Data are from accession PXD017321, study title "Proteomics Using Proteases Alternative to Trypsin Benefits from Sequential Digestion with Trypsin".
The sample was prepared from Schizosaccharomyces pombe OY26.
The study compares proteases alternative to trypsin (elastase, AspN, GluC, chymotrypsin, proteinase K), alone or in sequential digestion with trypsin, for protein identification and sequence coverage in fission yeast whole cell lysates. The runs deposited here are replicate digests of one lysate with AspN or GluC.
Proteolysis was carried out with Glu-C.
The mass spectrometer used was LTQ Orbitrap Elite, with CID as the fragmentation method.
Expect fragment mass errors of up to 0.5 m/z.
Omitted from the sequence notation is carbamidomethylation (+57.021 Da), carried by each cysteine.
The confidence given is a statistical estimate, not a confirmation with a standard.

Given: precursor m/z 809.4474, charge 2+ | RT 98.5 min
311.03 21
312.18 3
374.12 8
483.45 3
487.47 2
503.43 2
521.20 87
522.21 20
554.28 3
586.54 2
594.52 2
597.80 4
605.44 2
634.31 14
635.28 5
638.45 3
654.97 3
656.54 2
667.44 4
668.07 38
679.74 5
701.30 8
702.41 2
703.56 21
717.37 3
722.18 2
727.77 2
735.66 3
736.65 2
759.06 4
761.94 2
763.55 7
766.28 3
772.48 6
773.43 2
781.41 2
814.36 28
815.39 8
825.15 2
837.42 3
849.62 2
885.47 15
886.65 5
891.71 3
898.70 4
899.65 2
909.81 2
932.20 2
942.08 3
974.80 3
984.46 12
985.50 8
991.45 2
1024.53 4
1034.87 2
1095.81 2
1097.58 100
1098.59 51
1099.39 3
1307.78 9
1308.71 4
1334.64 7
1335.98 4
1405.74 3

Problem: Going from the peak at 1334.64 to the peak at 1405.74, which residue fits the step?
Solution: That is a gap of 71.10, so it matches alanine (A) (residue mass 71.04).

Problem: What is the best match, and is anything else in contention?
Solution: VIAPKEGAAFIPIYE
How sure: 0.99

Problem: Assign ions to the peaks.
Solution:
mz,ion
311.03,y2
521.20,y4
522.21,y4 isotope
634.31,y5
635.28,y5 isotope
638.45,b6
667.44,a7
668.07,y12++
703.56,y13++
766.28,b8
781.41,y6
837.42,b9
984.46,b10
985.50,b10 isotope
1097.58,b11
1098.59,b11 isotope
1307.78,b13
1308.71,b13 isotope
1334.64,y12
1405.74,y13